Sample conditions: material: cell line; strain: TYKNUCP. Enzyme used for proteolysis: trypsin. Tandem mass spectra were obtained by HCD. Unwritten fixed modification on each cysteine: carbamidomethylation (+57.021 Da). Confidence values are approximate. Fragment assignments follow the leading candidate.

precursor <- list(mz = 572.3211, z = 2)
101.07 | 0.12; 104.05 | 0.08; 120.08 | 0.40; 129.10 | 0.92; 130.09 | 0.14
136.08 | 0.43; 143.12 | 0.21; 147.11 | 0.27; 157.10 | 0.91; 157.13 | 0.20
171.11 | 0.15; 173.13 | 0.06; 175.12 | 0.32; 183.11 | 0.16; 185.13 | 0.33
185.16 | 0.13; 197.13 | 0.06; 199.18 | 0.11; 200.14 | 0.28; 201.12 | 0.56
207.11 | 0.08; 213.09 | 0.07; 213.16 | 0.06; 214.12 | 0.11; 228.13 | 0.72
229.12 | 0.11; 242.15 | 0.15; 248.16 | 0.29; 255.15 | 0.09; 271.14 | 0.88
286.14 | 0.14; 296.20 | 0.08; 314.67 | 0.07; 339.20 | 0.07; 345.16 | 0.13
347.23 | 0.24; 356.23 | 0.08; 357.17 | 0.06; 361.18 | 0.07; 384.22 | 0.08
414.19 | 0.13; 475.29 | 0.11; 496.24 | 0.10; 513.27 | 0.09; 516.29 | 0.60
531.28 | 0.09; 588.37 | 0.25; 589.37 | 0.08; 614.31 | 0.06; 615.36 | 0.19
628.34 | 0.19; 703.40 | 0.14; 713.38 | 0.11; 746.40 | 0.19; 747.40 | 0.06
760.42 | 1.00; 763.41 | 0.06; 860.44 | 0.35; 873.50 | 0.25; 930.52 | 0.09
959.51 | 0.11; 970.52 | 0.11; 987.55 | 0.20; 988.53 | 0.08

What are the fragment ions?
101.07 [immonium Q] | 129.10 [a1] | 130.09 [y1-17] | 143.12 [int(IG-28)] | 147.11 [y1] | 157.10 [b1] | 171.11 [int(IG)] | 173.13 [int(VT-28)] | 183.11 [int(VT-18)] | 200.14 [int(NI-28)] | 201.12 [int(VT)] | 228.13 [int(NI)] | 229.12 [int(DL)] | 242.15 [int(LQ)] | 248.16 [y2] | 271.14 [b2] | 286.14 [int(IGD)] | 347.23 [y3] | 356.23 [a3] | 357.17 [int(DLQ)] | 384.22 [b3] | 414.19 [int(GDLQ)] | 475.29 [y4] | 588.37 [y5] | 703.40 [y6] | 760.42 [y7] | 873.50 [y8] | 970.52 [y9-17] | 987.55 [y9]

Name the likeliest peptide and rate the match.
[+43.0058]-LNIGDLQVTK (near certain, 99%)

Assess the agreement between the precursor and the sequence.
Calculation gives m/z 572.3220, hence an error of -1.7 ppm.

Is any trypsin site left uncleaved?
Missed sites: 0.

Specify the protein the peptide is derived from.
26S proteasome non-ATPase regulatory subunit 13 (PSMD13, Q9UNM6), residues 123 to 132.